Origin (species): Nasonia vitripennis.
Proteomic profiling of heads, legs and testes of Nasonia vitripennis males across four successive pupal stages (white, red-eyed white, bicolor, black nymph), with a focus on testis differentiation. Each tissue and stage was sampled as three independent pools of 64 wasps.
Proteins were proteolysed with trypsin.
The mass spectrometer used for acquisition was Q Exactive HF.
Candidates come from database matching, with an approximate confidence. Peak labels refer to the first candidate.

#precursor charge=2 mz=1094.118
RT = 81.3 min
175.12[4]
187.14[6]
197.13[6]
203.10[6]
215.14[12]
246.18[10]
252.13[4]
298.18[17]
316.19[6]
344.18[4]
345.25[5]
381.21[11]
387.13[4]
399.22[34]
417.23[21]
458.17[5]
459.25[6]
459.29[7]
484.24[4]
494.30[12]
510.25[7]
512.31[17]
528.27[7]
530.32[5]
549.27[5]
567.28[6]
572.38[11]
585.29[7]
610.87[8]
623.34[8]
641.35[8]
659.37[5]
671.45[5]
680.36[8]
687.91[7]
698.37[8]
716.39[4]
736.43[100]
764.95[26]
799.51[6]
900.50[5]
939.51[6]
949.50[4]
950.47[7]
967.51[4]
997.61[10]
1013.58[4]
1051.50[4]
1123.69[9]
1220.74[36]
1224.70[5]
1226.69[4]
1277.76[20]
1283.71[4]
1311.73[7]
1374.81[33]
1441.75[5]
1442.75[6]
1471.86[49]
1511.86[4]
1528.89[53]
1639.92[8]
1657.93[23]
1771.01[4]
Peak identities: y_2 +VK = 246.18, y_3 +V = 345.25, y_4 +N = 459.29, y_5 +L = 572.38, y_11 = 1123.69, y_12 +P = 1220.74, y_12^2 = 610.87, y_13 +G = 1277.76, y_14 +P = 1374.81, y_14^2 = 687.91, y_15 +P = 1471.86, y_15^2 = 736.43, y_16 +G = 1528.89, y_16^2 = 764.95, y_17 +E = 1657.93, y_18 +I = 1771.01, b_2 +TT = 203.10, b_3 +I = 316.19, b_4 +T = 417.23, b_5 +I = 530.32, b_10 = 967.51, y_16-NH3 = 1511.86, y_17-H2O = 1639.92, b_3-H2O = 298.18, b_4-H2O = 399.22, b_5-H2O = 512.31, b_6-H2O = 641.35, b_7-H2O = 698.37, b_10-H2O = 949.50, a_10 = 939.51, int(TI-CO) = 187.14, int(TI-H2O) = 197.13, int(TI) = 215.14, int(GPP) = 252.13, int(TIE) = 344.18
What it could be: {"TTITIEGPPGPPGGIQVLNVVK": 0.90}
Modifications: none
Chemical formula: C99H167N25O30
Intensity explained: 77%
Bond coverage: 14 of 21